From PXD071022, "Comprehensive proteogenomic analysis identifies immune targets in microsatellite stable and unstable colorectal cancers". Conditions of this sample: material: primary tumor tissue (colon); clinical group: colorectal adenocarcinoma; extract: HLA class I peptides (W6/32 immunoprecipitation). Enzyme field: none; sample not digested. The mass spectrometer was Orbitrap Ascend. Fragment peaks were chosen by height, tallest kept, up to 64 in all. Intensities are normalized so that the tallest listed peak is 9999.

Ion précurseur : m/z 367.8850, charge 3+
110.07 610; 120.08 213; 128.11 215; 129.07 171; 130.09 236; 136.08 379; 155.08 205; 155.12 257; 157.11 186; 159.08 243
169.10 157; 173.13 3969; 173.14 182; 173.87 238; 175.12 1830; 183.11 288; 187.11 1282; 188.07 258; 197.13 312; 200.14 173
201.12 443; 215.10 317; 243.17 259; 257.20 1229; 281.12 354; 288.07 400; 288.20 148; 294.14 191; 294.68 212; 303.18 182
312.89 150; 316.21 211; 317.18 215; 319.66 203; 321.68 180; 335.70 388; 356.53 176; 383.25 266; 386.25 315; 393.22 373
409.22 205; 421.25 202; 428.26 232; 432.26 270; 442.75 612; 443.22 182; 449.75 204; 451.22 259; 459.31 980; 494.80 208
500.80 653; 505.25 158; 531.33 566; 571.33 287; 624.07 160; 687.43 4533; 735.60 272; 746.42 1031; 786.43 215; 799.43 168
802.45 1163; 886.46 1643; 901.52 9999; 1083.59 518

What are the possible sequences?
TVVDVEKRR
Match probability: 0.99

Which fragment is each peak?
ion	m/z
y1	175.12
y3	459.31
y4^2	294.68
y5	687.43
y6	802.45
y7	901.52
y8^2	500.80
b2	201.12
y1-18	157.11
y4-17	571.33
y5-17^2	335.70
y6-17^2	393.22
y7-17^2	442.75
b2-18	183.11
a2	173.13
internal-VD-28	187.11
internal-VD	215.10
Looks chimeric with: ENISQVKER/3 at m/z 368.20, with y3 432.26, y4 531.33, y6 746.42, b7 799.43